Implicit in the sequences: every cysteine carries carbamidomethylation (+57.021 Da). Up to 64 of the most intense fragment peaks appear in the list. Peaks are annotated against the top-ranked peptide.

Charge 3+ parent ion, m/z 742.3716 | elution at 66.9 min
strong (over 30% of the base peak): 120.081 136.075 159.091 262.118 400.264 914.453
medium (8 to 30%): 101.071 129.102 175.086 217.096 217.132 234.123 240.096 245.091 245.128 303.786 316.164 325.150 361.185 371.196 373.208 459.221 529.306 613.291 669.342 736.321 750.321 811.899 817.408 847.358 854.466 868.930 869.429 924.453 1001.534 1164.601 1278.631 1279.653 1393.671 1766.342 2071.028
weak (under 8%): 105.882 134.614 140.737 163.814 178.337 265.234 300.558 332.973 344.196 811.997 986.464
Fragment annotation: 400.26 y3; 529.31 y4; 371.20 y6^2+; 854.47 y7; 1001.53 y8; 1164.60 y9; 1278.63 y10; 1393.67 y11; 868.93 y14^2+; 262.12 b2; 361.19 b3; 129.10 y1-H2O; 811.90 y13-NH3^2+; 924.45 y15-NH3^2+; 245.09 b2-NH3; 234.12 a2; 217.13 internal-PF-CO; 245.13 internal-PF; 344.20 internal-PFV; 459.22 internal-PFVD; 736.32 internal-PFVDNY; 101.07 imm(Q); 120.08 imm(F); 136.08 imm(Y); 869.43 y14^2+ isotope
Top hit: FNVQPFVDNYFLPDEPRK
Reliability: 0.99
Elemental formula: C105H149N25O29 | Calculated mass: 2224.0953 Da | Mass error: -1.0 ppm | Cleavages seen: 11 of 17 | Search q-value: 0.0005 | Order not fixed by the main ion series: F1-N2, P5-V7, P13-D14, P16-K18

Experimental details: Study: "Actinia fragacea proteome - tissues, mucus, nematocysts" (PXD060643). organism=Actinia fragacea. Proteome survey of the sea anemone Actinia fragacea, comparing the venomous nematocyst extract with four tissues (acrorhagi, tentacles, mesenteric filaments, column) and mucus secretion. Nematocysts were isolated from pooled tentacles of specimen batches, and tissues and mucus were dissected from three specimens, to catalogue toxins, antimicrobial peptides and other bioactive proteins. Sample conditions: extract: SDT buffer protein extract, trypsin digest. Proteins were subjected to digestion with trypsin. MS2 spectra: HCD, acquired on Q Exactive HF.